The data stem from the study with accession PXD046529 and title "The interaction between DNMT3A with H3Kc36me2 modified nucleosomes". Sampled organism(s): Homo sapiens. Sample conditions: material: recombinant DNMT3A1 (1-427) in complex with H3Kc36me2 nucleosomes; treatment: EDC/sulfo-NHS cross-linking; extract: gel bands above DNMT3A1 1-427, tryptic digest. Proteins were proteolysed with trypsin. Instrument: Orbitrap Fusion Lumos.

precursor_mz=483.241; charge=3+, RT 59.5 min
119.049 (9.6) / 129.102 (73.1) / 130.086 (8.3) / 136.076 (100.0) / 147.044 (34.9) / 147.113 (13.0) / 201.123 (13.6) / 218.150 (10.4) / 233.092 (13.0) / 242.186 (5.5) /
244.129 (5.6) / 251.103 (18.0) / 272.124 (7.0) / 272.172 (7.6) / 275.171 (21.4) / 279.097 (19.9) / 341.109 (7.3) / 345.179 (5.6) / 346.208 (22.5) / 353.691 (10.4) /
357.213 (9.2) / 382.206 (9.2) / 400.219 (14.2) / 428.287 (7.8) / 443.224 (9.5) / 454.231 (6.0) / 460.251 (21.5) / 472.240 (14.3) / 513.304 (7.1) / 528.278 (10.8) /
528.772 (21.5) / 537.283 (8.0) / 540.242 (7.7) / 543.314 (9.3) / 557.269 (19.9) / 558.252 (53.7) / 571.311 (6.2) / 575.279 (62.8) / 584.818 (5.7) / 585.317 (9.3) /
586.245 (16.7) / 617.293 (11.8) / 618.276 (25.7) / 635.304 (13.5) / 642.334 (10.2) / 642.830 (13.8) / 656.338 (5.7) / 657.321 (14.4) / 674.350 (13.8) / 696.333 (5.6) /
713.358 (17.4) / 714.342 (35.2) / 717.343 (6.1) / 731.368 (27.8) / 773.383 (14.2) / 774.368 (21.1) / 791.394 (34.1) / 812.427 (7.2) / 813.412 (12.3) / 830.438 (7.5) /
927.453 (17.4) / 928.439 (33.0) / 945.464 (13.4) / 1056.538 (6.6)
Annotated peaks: none
Peptide call: unidentified
Observed mass: 1446.701 Da